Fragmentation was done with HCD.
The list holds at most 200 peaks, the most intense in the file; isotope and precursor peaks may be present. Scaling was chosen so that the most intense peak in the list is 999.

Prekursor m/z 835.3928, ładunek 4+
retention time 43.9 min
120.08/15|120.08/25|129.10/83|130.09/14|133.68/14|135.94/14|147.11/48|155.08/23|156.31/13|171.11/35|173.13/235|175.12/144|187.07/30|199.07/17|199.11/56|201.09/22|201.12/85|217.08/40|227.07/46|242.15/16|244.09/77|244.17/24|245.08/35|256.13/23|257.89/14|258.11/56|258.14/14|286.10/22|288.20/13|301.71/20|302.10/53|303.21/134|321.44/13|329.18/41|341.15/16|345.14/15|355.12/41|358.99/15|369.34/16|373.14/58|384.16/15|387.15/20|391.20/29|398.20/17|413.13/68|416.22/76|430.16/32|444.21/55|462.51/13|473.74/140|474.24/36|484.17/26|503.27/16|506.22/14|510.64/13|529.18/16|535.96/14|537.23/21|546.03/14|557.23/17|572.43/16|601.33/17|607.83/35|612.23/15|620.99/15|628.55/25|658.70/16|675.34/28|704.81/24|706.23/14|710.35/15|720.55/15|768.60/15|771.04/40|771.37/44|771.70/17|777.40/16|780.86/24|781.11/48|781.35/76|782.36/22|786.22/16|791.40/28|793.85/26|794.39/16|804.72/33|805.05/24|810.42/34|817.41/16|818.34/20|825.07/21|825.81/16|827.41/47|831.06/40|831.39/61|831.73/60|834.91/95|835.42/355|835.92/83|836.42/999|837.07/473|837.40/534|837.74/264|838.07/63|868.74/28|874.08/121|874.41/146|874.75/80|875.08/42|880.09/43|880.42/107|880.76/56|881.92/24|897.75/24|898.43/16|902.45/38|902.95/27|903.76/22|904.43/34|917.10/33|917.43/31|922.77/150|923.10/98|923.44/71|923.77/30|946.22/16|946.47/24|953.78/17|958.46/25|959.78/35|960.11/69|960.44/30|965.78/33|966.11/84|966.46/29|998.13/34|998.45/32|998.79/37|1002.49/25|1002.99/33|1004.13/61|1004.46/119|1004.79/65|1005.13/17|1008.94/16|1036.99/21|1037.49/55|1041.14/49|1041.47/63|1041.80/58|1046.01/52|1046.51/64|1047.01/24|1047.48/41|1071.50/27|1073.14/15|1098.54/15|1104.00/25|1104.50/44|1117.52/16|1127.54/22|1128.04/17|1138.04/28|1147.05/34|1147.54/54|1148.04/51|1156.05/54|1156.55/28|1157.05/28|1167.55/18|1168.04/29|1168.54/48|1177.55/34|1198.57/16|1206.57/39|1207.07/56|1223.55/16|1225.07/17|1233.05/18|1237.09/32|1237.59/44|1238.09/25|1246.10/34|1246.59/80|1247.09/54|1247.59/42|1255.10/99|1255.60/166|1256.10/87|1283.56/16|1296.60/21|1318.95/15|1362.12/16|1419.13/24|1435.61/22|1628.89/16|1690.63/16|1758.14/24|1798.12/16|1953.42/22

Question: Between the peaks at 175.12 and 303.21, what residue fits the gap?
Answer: Between the peaks lies a gap of 128.09, matching lysine (K), for which the residue mass is 128.09.

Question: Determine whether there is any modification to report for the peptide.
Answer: No, none.

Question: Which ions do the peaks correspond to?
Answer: 175.12 y(1) +R, 303.21 y(2) +K, 675.34 y(5) +NEE, 416.22 y(6)++ +R, 946.47 y(7) +D, 473.74 y(7)++, 902.45 y(15)++, 1002.49 y(17)++ +AE, 1046.01 y(18)++ +S, 1127.54 y(19)++ +Y, 1156.05 y(20)++ +G, 771.04 y(20)+++, 1206.57 y(21)++ +T, 804.72 y(21)+++, 1255.10 y(22)++ +P, 837.07 y(22)+++, 880.09 y(23)+++ +E, 903.76 y(24)+++ +A, 922.77 y(25)+++ +G, 965.78 y(26)+++ +E, 1004.13 y(27)+++ +D, 201.12 b(2) +SL, 329.18 b(3) +Q, 444.21 b(4) +D, 958.46 y(16)-NH3++, 1036.99 y(18)-H2O++, 1037.49 y(18)-NH3++, 1147.05 y(20)-H2O++, 1147.54 y(20)-NH3++, 1246.10 y(22)-H2O++, 1246.59 y(22)-NH3++, 173.13 a(2), 171.11 int(GI), 187.07 int(EG), 199.07 int(SE-H2O), 199.11 int(PT), 201.09 int(AE), 217.08 int(SE), 227.07 int(DE-H2O), 242.15 int(LQ), 244.09 int(QD), 245.08 int(DE), 256.13 int(PTG), 258.11 int(EGA), 258.14 int(EK), 302.10 int(DEG), 355.12 int(QDE-H2O), 373.14 int(QDE), 387.15 int(EGAE), 430.16 int(QDEG), 506.22 int(PTGYS), 474.24 y(7)++ isotope, 771.37 y(20)+++ isotope, 771.70 y(20)+++ 2nd isotope, 805.05 y(21)+++ isotope, 837.40 y(22)+++ isotope, 837.74 y(22)+++ 2nd isotope, 838.07 y(22)+++ 3rd isotope, 880.42 y(23)+++ isotope, 902.95 y(15)++ isotope, 923.10 y(25)+++ isotope, 923.44 y(25)+++ 2nd isotope, 923.77 y(25)+++ 3rd isotope, 966.11 y(26)+++ isotope, 1002.99 y(17)++ isotope, 1004.46 y(27)+++ isotope, 1004.79 y(27)+++ 2nd isotope, 1005.13 y(27)+++ 3rd isotope, 1046.51 y(18)++ isotope, 1047.01 y(18)++ 2nd isotope, 1128.04 y(19)++ isotope, 1148.04 y(20)-NH3++ isotope, 1156.55 y(20)++ isotope, 1157.05 y(20)++ 2nd isotope, 1207.07 y(21)++ isotope, 1247.09 y(22)-NH3++ isotope, 1247.59 y(22)-NH3++ 2nd isotope, 1255.60 y(22)++ isotope, 1256.10 y(22)++ 2nd isotope

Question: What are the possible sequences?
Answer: SLQDEGAEPTGYSAELSSEGIRDDRNEEKR
Reliability: 99%